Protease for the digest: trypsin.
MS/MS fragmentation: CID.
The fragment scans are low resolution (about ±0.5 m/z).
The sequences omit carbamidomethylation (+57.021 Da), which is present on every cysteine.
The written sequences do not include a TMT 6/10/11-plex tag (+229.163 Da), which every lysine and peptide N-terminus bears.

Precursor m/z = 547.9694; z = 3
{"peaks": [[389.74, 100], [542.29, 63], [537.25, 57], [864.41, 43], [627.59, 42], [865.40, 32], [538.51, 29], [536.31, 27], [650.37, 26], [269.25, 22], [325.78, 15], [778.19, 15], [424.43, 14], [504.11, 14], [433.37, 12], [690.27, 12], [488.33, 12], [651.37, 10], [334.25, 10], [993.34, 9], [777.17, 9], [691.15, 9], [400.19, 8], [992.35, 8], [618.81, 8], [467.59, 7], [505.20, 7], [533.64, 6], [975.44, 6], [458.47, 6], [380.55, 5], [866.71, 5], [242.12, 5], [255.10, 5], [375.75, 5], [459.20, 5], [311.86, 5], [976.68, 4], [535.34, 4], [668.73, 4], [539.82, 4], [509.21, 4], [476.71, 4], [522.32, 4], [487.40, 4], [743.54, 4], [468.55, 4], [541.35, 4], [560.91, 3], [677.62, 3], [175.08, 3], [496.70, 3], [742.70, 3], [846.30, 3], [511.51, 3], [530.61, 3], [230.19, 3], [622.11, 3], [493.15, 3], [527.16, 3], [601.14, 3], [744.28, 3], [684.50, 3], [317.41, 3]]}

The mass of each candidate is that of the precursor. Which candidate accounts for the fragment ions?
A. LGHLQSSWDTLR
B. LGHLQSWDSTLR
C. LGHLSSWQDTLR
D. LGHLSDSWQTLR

A, which is LGHLQSSWDTLR. How many b and y ions match? 20 for A, 18 for B, 13 for C and 12 for D.

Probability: 99%
Explained peaks:
  175.08 y1
  504.11 y4
  690.27 y5
  777.17 y6
  864.41 y7
  992.35 y8
  496.70 y8²⁺
  400.19 b2
  537.25 b3
  269.25 b3²⁺
  325.78 b4²⁺
  778.19 b5
  433.37 b6²⁺
  476.71 b7²⁺
  627.59 b9²⁺
  509.21 a3
  424.43 b6-H2O²⁺ or y7-NH3²⁺
  650.37 b4 or y11²⁺
  542.29 p-H2O³⁺